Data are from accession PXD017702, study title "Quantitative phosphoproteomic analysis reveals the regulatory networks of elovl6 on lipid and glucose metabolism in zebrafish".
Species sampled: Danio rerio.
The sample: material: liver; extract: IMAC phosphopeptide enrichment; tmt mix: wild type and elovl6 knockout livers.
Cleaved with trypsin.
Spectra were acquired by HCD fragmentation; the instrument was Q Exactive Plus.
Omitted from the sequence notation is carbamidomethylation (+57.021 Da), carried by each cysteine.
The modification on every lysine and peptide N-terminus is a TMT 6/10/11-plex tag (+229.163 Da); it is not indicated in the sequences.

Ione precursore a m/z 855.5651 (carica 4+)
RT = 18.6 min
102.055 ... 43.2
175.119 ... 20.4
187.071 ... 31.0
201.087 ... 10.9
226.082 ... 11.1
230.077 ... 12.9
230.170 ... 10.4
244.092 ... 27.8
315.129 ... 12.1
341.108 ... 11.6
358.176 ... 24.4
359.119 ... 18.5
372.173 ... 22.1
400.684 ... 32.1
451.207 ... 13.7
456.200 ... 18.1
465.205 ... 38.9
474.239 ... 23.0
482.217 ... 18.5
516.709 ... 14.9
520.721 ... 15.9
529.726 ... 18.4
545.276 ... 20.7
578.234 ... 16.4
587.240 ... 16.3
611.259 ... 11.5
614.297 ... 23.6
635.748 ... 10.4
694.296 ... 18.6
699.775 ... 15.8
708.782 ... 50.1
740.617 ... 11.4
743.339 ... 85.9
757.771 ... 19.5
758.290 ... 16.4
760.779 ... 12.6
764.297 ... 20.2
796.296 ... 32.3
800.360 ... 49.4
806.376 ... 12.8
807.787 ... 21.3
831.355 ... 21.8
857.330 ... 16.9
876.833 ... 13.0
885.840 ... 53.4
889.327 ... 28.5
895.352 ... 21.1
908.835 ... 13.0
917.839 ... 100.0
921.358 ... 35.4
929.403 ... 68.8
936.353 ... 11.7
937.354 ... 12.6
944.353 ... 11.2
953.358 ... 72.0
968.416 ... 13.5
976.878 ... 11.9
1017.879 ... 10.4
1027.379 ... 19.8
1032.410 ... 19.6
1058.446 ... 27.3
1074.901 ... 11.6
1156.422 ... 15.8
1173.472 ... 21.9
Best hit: EDAS[Phospho]EGEEDNEAGGEAEEDDHHM[Oxidation]EFCR
Chance of being right: 99%
Mods: phosphorylation on S4 and oxidation on M23 | Theoretical neutral mass: 3418.2350 Da | Matched intensity: 74% | Backbone bonds with an ion: 17 of 26 | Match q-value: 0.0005 | Observed mass: 3418.231 Da | Residues whose order the peaks leave open: E1-D2, S4-E7, G14-E15, E17-D20, F25-C26
What each peak is: {"917.839": "y15^2", "743.339": "b5-H3PO4", "953.358": "y16^2", "929.403": "b7-H3PO4", "885.840": "y15-CH4SO^2", "800.360": "b6-H3PO4", "102.055": "Imm-E", "921.358": "y16-CH4SO^2", "796.296": "y12^2", "187.071": "int(DA)", "889.327": "y14^2", "244.092": "int(NE)", "1058.446": "b8-H3PO4", "614.297": "b4-H3PO4", "474.239": "b2", "1173.472": "b9-H3PO4", "831.355": "y6-CH4SO", "895.352": "y6", "545.276": "b3", "175.119": "y1", "764.297": "y12-CH4SO^2", "1027.379": "b7", "1032.410": "y7", "694.296": "y5-CH4SO", "359.119": "int(EDN)", "482.217": "y3", "857.330": "y14-CH4SO^2", "758.290": "y5", "1156.422": "b8", "516.709": "y7^2", "968.416": "y7-CH4SO", "908.835": "y15-H2O^2", "230.077": "int(DN)", "760.779": "y11^2", "315.129": "int(NEA)", "1074.901": "y18^2", "341.108": "int(EDN-H2O)", "611.259": "y4", "944.353": "y16-H2O^2", "226.082": "int(NE-H2O)", "201.087": "int(EA)", "1017.879": "y17^2", "230.170": "cleaved tag"}